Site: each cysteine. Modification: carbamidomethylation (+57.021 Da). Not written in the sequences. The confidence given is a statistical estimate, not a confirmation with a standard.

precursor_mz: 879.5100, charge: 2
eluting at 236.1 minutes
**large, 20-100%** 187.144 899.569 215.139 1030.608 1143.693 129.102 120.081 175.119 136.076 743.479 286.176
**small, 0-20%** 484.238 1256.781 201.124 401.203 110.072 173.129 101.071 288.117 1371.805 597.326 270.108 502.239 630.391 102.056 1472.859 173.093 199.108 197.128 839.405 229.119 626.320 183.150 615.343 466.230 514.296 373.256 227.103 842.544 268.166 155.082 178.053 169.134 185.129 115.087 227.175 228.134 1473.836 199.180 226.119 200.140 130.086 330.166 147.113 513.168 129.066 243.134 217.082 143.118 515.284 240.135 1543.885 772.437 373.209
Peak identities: 175.12 y1 | 373.26 y3 | 630.39 y5 | 743.48 y6 | 842.54 y7 | 899.57 y8 | 1030.61 y9 | 1143.69 y10 | 1256.78 y11 | 1371.81 y12 | 1472.86 y13 | 1543.89 y14 | 215.14 b2 | 286.18 b3 | 615.34 b6 | 197.13 b2-H2O | 268.17 b3-H2O | 484.24 b5-H2O | 597.33 b6-H2O | 187.14 a2 | 155.08 internal AT-H2O | 173.09 internal AT | 185.13 internal LA | 199.18 internal IL-CO | 201.12 internal DI-CO | 217.08 internal TD | 227.18 internal IL | 229.12 internal DI | 270.11 internal ATD-H2O | 288.12 internal ATD | 330.17 internal TDI | 401.20 internal LATD | 102.06 imm. E
Rank 1: TLATDILMGVLKEVVR, probability 0.99
Modifications: none | Molecular formula: C78H140N20O23S | Monoisotopic mass: 1757.0121 Da | Share of listed intensity explained: 66% | Backbone bonds with an ion: 12 of 15 | From protein: ATP-dependent RNA helicase DHX15 (DHX15, O43143)

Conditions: In terms of species, the sample is from Homo sapiens. The digestion used trypsin. Note that fragmentation was by HCD.